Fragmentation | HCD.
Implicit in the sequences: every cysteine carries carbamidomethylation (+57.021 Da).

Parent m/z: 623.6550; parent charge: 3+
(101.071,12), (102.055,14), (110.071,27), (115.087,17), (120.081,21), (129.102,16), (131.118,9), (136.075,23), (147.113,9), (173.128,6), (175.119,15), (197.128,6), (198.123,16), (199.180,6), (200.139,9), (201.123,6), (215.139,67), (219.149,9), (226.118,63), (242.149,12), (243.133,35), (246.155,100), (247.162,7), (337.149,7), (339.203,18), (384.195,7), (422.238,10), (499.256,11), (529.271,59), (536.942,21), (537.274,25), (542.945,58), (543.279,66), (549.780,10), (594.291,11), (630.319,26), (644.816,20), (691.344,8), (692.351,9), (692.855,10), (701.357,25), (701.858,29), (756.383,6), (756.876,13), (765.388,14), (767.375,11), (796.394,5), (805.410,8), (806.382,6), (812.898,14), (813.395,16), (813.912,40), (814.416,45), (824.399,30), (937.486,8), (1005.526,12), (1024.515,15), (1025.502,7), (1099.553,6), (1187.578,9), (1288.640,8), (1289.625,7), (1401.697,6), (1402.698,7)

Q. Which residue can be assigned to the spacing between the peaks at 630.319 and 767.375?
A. The spacing comes out at 137.056. That corresponds to histidine (H), residue mass 137.059.

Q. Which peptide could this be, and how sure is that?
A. LEPQLTYSIGHTPADAR
Confidence: confident
Alternative assignments: none

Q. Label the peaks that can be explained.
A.
175.119 y1 +R
246.155 y2 +A
529.271 y5 +PAD
630.319 y6 +T
767.375 y7 +H
384.195 y7^2
824.399 y8 +G
937.486 y9 +I
1024.515 y10 +S
1187.578 y11 +Y
594.291 y11^2
644.816 y12^2 +T
1401.697 y13 +L
701.357 y13^2
765.388 y14^2 +Q
813.912 y15^2 +P
542.945 y15^3
243.133 b2 +LE
806.382 y8-H2O
692.351 y13-H2O^2
756.383 y14-H2O^2
756.876 y14-NH3^2
215.139 a2
173.128 internal SI-CO
198.123 internal PQ-CO
201.123 internal SI
226.118 internal PQ
242.149 internal QL
339.203 internal PQL
101.071 Q immonium
102.055 E immonium
110.071 H immonium
136.075 Y immonium
543.279 y15^3 13C
692.855 y13-H2O^2 13C
701.858 y13^2 13C
814.416 y15^2 13C
1402.698 y13 13C